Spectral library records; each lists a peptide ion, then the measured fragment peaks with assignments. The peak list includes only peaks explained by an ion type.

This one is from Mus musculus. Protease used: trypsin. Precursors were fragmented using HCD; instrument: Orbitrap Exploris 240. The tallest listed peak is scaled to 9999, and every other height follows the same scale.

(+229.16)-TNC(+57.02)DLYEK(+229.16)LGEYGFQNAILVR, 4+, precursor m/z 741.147
#1 120.081 | 9999 "Imm-F"
#2 136.076 | 4106 "Imm-Y"
#3 175.119 | 1776 "y1"
#4 186.087 | 1070 "internal NA"
#5 230.168 | 1341 "tag ion"
#6 274.187 | 771 "y2"
#7 387.271 | 1103 "y3"
#8 500.355 | 1117 "y4"
#9 571.392 | 964 "y5"
#10 685.435 | 2206 "y6"
#11 720.324 | 3064 "b4"
#12 796.469 | 738 "y7-17"
#13 798.433 | 861 "b9(2+)"
#14 813.494 | 1187 "y7"
#15 826.945 | 835 "b10(2+)"
#16 833.407 | 1703 "b5"
#17 891.466 | 2214 "b11(2+)"
#18 972.999 | 663 "b12(2+)"
#19 1001.507 | 1318 "b13(2+)"
#20 1017.584 | 735 "y9"
How sure: high

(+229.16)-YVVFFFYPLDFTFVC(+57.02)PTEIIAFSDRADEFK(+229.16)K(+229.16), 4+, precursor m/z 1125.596
#1 120.081 | 9999 "Imm-F"
#2 133.043 | 457 "Imm-C(cam)"
#3 136.075 | 5683 "Imm-Y"
#4 183.149 | 1548 "internal PL-28"
#5 211.144 | 1014 "internal PL"
#6 221.128 | 420 "internal FT-28"
#7 230.170 | 2075 "tag ion"
#8 249.123 | 590 "internal FT"
#9 326.170 | 5590 "internal PLD"
#10 328.150 | 489 "internal PTE"
#11 346.138 | 458 "internal DFT-18"
#12 364.149 | 403 "internal DFT"
#13 376.275 | 731 "y1"
#14 393.233 | 831 "b1"
#15 473.238 | 724 "internal PLDF"
#16 489.233 | 756 "internal YPLD"
#17 492.301 | 2052 "b2"
#18 505.325 | 355 "y4(2+)"
#19 574.286 | 698 "internal PLDFT"
#20 591.369 | 3874 "b3"
#21 676.407 | 1396 "y7(2+)"
#22 710.441 | 387 "a4"
#23 721.354 | 340 "internal PLDFTF"
#24 733.532 | 411 "y2"
#25 738.437 | 5864 "b4"
#26 775.765 | 609 "y16(3+)"
#27 829.111 | 367 "y17(3+)"
#28 829.444 | 673 "y17(3+) isotope"
#29 857.511 | 812 "a5"
#30 880.599 | 467 "y3"
#31 885.506 | 8290 "b5"
#32 943.032 | 754 "y12(2+)"
#33 999.573 | 1042 "y13(2+)"
#34 1004.579 | 1134 "a6"
#35 1009.643 | 1534 "y4"
#36 1032.574 | 8373 "b6"
#37 1064.093 | 391 "y14(2+)"
#38 1114.621 | 437 "y15(2+)"
#39 1154.639 | 629 "y16-17(2+)"
#40 1163.145 | 5029 "y16(2+)"
#41 1167.643 | 1258 "a7"
#42 1195.636 | 6186 "b7"
#43 1234.152 | 426 "y17-18(2+)"
#44 1234.653 | 723 "y17-17(2+)"
#45 1243.160 | 4336 "y17(2+)"
#46 1292.694 | 2178 "b8"
#47 1351.808 | 680 "y7"
#48 1366.228 | 1399 "y19(2+)"
#49 1416.753 | 1086 "y20(2+)"
#50 1490.285 | 597 "y21(2+)"
#51 1520.804 | 472 "b10"
#52 1521.804 | 498 "b10 isotope"
#53 1547.807 | 428 "y22(2+)"
How sure: high

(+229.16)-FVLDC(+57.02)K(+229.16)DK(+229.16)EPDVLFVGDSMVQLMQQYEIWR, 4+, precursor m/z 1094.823
#1 120.081 | 2705 "Imm-F"
#2 175.119 | 2416 "y1"
#3 228.134 | 1095 "internal VQ"
#4 230.170 | 3650 "tag ion"
#5 361.198 | 2291 "y2"
#6 377.238 | 1394 "b1"
#7 474.282 | 2120 "y3"
#8 603.323 | 1534 "y4"
#9 608.348 | 1262 "b9(3+)"
#10 668.870 | 1532 "b7(2+)"
#11 679.042 | 3327 "b11(3+)"
#12 679.376 | 6498 "b11(3+) isotope"
#13 688.842 | 1125 "y10-18(2+)"
#14 704.418 | 2330 "b4"
#15 712.065 | 3152 "b12(3+)"
#16 749.759 | 4973 "b13(3+)"
#17 766.385 | 2763 "y5"
#18 798.784 | 4399 "b14(3+)"
#19 799.116 | 9999 "b14(3+) isotope"
#20 831.804 | 4575 "b15(3+)"
#21 850.812 | 1405 "b16(3+)"
#22 889.154 | 4775 "b17(3+)"
#23 894.447 | 2863 "y6"
#24 912.021 | 1922 "b9(2+)"
#25 918.165 | 4619 "b18(3+)"
#26 1005.476 | 950 "y7-17"
#27 1018.062 | 3869 "b11(2+)"
#28 1022.504 | 3950 "y7"
#29 1067.591 | 1886 "b12(2+)"
#30 1124.140 | 1390 "b13(2+)"
#31 1153.546 | 4724 "y8"
#32 1154.546 | 5502 "y8 isotope"
#33 1197.672 | 2296 "b14(2+)"
#34 1247.201 | 1413 "b15(2+)"
#35 1266.617 | 3032 "y9"
#36 1336.737 | 936 "b7"
#37 1368.239 | 1327 "b18-17(2+)"
#38 1394.686 | 4633 "y10"
#39 1493.759 | 1786 "y11"
#40 1494.757 | 2463 "y11 isotope"
How sure: high

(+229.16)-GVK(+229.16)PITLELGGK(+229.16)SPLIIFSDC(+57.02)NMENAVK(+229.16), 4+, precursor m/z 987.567
#1 120.081 | 1961 "Imm-F"
#2 133.043 | 1142 "Imm-C(cam)"
#3 230.170 | 4787 "tag ion"
#4 372.262 | 1117 "b3(2+)"
#5 376.275 | 8294 "y1"
#6 475.344 | 5711 "y2"
#7 477.329 | 1194 "b5(2+)"
#8 527.854 | 1489 "b6(2+)"
#9 546.380 | 4319 "y3"
#10 584.395 | 1505 "b7(2+)"
#11 648.917 | 4572 "b8(2+)"
#12 656.752 | 1502 "b13(3+)"
#13 657.087 | 2295 "b13(3+) isotope"
#14 660.423 | 6557 "y4"
#15 705.459 | 2244 "b9(2+)"
#16 726.798 | 4855 "b15(3+)"
#17 727.132 | 7327 "b15(3+) isotope"
#18 733.968 | 929 "b10(2+)"
#19 743.517 | 1508 "b3"
#20 764.493 | 5397 "b16(3+)"
#21 764.827 | 9999 "b16(3+) isotope"
#22 789.466 | 4325 "y5"
#23 802.188 | 3085 "b17(3+)"
#24 802.521 | 6289 "b17(3+) isotope"
#25 851.210 | 933 "b18(3+)"
#26 920.506 | 1924 "y6"
#27 941.109 | 1415 "b12(2+)"
#28 984.625 | 2084 "b13(2+)"
#29 985.126 | 2744 "b13(2+) isotope"
#30 1034.551 | 1156 "y7"
#31 1089.693 | 2689 "b15(2+)"
#32 1090.195 | 4507 "b15(2+) isotope"
#33 1146.235 | 3577 "b16(2+)"
#34 1146.737 | 5954 "b16(2+) isotope"
#35 1202.778 | 2444 "b17(2+)"
#36 1203.281 | 4692 "b17(2+) isotope"
#37 1276.316 | 811 "b18(2+)"
#38 1276.812 | 1622 "b18(2+) isotope"
#39 1309.602 | 879 "y9"
#40 1396.638 | 1027 "y10"
#41 1543.708 | 896 "y11"
How sure: high

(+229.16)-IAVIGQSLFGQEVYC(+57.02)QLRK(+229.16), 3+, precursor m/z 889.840
#1 120.081 | 3279 "Imm-F"
#2 133.043 | 3291 "Imm-C(cam)"
#3 136.075 | 5993 "Imm-Y"
#4 230.170 | 9999 "tag ion"
#5 315.259 | 2286 "a1"
#6 343.254 | 3561 "b1"
#7 376.275 | 2686 "y1"
#8 414.291 | 3643 "b2"
#9 513.359 | 4486 "b3"
#10 598.342 | 1095 "y7(2+)"
#11 626.443 | 2794 "b4"
#12 811.523 | 1222 "b6"
#13 898.555 | 1880 "b7"
#14 928.997 | 1264 "y13(2+)"
#15 1021.536 | 1525 "y15(2+)"
#16 1078.078 | 2020 "y16(2+)"
#17 1096.614 | 1054 "y6"
#18 1163.132 | 1357 "y18(2+)"
#19 1509.803 | 2272 "y10"
#20 1656.868 | 1580 "y11"
How sure: high